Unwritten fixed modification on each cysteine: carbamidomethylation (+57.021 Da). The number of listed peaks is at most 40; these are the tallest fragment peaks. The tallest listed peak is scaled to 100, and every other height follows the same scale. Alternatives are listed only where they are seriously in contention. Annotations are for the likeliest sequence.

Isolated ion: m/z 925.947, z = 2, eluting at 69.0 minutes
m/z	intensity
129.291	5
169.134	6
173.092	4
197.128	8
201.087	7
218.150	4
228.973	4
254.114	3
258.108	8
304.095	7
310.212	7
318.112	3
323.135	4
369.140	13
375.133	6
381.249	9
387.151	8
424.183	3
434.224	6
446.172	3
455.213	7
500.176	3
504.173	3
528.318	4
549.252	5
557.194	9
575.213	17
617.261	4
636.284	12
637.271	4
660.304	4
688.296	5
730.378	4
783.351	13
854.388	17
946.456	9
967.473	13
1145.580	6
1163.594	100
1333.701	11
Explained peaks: nothing assigned
Potential peptides: no reliable match

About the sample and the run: The sample: organism: Metallosphaera javensis; material: whole cells; treatment: none (host monoculture). The protease here was trypsin. Which instrument and fragmentation? Orbitrap Exploris 480 and HCD.